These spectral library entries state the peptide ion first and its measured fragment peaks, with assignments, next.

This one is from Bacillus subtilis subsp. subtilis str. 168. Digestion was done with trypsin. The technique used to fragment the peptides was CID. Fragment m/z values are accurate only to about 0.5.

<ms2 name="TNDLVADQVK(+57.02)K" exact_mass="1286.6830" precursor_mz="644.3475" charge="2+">
<mz_array>745.5 635.7 623.1 513.3 627.5 844.6 628.4 531.4 602.4 746.5 626.6 331.1 559.4 514.3 636.5 845.6 614.4 674.5 622.1 416.3 543.4 957.8 624.0 444.3 613.5 473.4 601.6 729.4 515.4 536.8 517.4 956.6 1072.8 592.2 532.4 537.5 542.5 470.2 612.4 479.4 549.9 610.3 332.3 727.5 516.5 609.5 675.5 846.6 585.3 584.4 604.9 958.8 525.3 596.2 600.7 586.7 398.2 598.2 426.3 541.4 599.7 597.2 399.2 558.6 432.4 530.7 747.6 563.1 630.3 414.3 496.3 580.6 579.3 526.3 343.2 715.6 415.5 571.6 427.2 313.2 386.3 568.6 581.5 507.6 268.1 730.5 583.4 569.5 527.4 385.3 630.9 711.4 417.3 1141.5 455.1 595.1 333.3 743.5 716.6 938.6</mz_array>
<intensity_array>100 90 86 82 76 64 54 48 47 42 38 34 30 27 25 25 24 23 22 18 18 17 17 16 15 13 13 12 11 11 11 11 11 11 11 10 10 10 10 10 10 10 10 10 10 9 9 9 9 8 8 8 8 8 8 7 7 7 7 7 7 7 7 7 7 6 6 6 6 6 6 6 6 6 6 6 5 5 5 5 5 5 5 5 5 5 5 5 5 5 5 5 5 5 5 5 5 4 4 4</intensity_array>
<label>"y_6" "precursor-H2O(2+)" "" "" "" "y_7" "" "" "" "y_6 iso1" "" "b_3" "y_4" "" "" "y_7 iso1" "b_6" "y_5" "" "a_4" "b_5" "y_8" "" "b_4" "" "" "" "b_7" "" "" "" "b_9" "y_9" "" "" "" "" "" "" "y_8(2+)" "" "" "" "y_6-H2O" "" "" "y_5 iso1" "" "" "" "" "y_8 iso1" "b_5-H2O" "" "" "" "" "" "b_4-H2O" "y_4-H2O" "" "" "" "" "" "" "" "" "" "" "" "" "" "" "" "" "" "" "" "b_3-H2O" "" "" "" "" "" "b_7 iso1" "" "" "" "" "" "b_7-H2O" "" "" "" "" "" "" "" "b_9-H2O"</label>
</ms2>
Conf.: 0.90